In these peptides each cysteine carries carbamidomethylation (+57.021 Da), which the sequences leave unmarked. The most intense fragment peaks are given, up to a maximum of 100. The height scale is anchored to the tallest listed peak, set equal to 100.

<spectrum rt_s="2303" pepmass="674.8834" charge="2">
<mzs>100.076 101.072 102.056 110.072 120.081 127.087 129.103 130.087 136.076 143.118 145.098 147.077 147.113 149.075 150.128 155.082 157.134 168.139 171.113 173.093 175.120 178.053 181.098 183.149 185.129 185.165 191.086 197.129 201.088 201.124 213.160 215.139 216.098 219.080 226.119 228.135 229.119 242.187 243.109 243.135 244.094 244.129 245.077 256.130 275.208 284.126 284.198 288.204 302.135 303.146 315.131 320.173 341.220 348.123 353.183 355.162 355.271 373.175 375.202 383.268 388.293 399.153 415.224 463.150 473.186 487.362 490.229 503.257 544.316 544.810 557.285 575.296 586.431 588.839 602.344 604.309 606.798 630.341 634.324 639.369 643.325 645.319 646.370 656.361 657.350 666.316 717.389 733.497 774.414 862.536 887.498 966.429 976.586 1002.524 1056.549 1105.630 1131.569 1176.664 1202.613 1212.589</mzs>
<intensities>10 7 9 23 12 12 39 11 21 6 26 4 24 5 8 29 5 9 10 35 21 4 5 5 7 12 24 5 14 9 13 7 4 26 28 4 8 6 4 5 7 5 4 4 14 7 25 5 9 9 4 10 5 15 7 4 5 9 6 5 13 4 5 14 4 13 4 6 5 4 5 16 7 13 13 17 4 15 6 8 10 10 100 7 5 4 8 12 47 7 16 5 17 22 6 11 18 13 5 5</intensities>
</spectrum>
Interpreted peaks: [(129.10, "y1-H2O"), (173.09, "b2"), (155.08, "b2-H2O"), (226.12, "b3-H2O"), (145.10, "a2"), (147.11, "y1"), (976.59, "y8"), (275.21, "y2"), (1176.66, "y10"), (487.36, "y4"), (388.29, "y3"), (588.84, "y10++"), (733.50, "y6"), (120.08, "Imm-F"), (1105.63, "y9"), (130.09, "y1-NH3"), (302.14, "int TAE"), (373.18, "b4"), (102.06, "Imm-E"), (862.54, "y7"), (284.13, "int TAE-H2O"), (586.43, "y5"), (1056.55, "b10-H2O"), (244.13, "b3"), (544.32, "y9-H2O++"), (544.81, "y9-NH3++"), (355.16, "b4-H2O"), (315.13, "int AEN"), (490.23, "int NEFV")]
Likeliest peptide: ATAENEFVVLKK
Chance of being right: 90%
Calculated monoisotopic mass: 1347.7398 Da; Error: +9.2 ppm; Residues whose order the peaks leave open: A1-T2

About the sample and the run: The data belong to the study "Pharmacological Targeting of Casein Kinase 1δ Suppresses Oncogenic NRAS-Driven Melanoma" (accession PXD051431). The sample originates from Homo sapiens. The digestion used trypsin. Spectra from Q Exactive, fragmentation method HCD.